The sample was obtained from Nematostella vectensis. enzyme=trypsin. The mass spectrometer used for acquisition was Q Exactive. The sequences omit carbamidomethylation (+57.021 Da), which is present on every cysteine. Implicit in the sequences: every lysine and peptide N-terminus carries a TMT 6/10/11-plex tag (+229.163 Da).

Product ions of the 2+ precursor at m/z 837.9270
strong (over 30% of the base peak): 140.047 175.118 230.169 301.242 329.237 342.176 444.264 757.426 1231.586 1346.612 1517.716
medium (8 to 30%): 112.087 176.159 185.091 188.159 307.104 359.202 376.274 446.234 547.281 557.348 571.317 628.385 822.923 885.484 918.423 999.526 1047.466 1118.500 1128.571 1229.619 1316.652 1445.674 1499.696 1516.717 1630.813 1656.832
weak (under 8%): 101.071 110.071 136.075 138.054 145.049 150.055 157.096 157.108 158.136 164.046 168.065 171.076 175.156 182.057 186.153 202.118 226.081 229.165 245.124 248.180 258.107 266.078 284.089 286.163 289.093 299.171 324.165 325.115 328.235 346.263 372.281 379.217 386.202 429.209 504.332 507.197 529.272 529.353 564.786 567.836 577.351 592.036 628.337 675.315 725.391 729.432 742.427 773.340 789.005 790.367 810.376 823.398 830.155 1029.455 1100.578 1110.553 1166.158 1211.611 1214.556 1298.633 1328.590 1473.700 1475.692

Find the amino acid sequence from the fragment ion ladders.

The precursor appears at m/z 837.9270 with charge 2+; its neutral mass is 1673.839 Da.

y-ion series, C-terminus onward, starting at 19.018 (water plus a proton):
y1 175.118: +156.100 = R
y3 359.202: +184.084 = possibly P + S
y4 446.234: +87.032 = S
y5 547.281: +101.047 = T
y7 790.367: +243.086 = possibly D + Q, or E + N, or G + W
y8 918.423: +128.056 = Q
y9 1047.466: +129.043 = E
y10 1118.500: +71.034 = A
y11 1231.586: +113.086 = L/I
y12 1346.612: +115.026 = D
Intact peptide (MH+) less the final y ion: 328.23 = V with the terminal +229.16

With a proton (1.007) as the starting point, the b ladder from the N-terminus reads:
b1 329.237: +328.230 = V with the terminal +229.16
b2 444.264: +115.027 = D
b3 557.348: +113.084 = L/I
b4 628.385: +71.037 = A
b5 757.426: +129.041 = E
b6 885.484: +128.058 = Q
b7 999.526: +114.042 = N
b8 1128.571: +129.045 = E
b9 1229.619: +101.048 = T
b10 1316.652: +87.033 = S
The last b ion falls 340.18 short of MH+ minus water, which corresponds to unidentified residues

Reading, N- to C-terminus: VDLAEQNETS<gap 184.084>R (unresolved stretches are given as masses). L = Leu or Ile.

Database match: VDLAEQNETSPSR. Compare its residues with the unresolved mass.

184.084 = PS (calculated 184.085)
Whole peptide: calculated 1673.842 Da, measured 1673.839.

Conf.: 99%
Peak identities: 175.118 (y(1)) | 359.202 (y(3)) | 446.234 (y(4)) | 547.281 (y(5)) | 790.367 (y(7)) | 918.423 (y(8)) | 1047.466 (y(9)) | 1118.500 (y(10)) | 1231.586 (y(11)) | 1346.612 (y(12)) | 329.237 (b(1)) | 444.264 (b(2)) | 557.348 (b(3)) | 628.385 (b(4)) | 757.426 (b(5)) | 885.484 (b(6)) | 999.526 (b(7)) | 1128.571 (b(8)) | 1229.619 (b(9)) | 1316.652 (b(10)) | 157.108 (y(1)-H2O) | 245.124 (y(2)-NH3) | 342.176 (y(3)-NH3) | 429.209 (y(4)-NH3) | 529.272 (y(5)-H2O) | 773.340 (y(7)-NH3) | 1029.455 (y(9)-H2O) | 1214.556 (y(11)-NH3) | 1110.553 (b(8)-H2O) | 1211.611 (b(9)-H2O) | 1298.633 (b(10)-H2O) | 301.242 (a(1)) | 529.353 (a(3)) | 729.432 (a(5)) | 1100.578 (a(8)) | 157.096 (internal SP-CO) | 185.091 (internal SP) | 258.107 (internal EQ) | 101.071 (Q immonium) | 112.087 (R-NH3 immonium) | 230.169 (cleaved tag)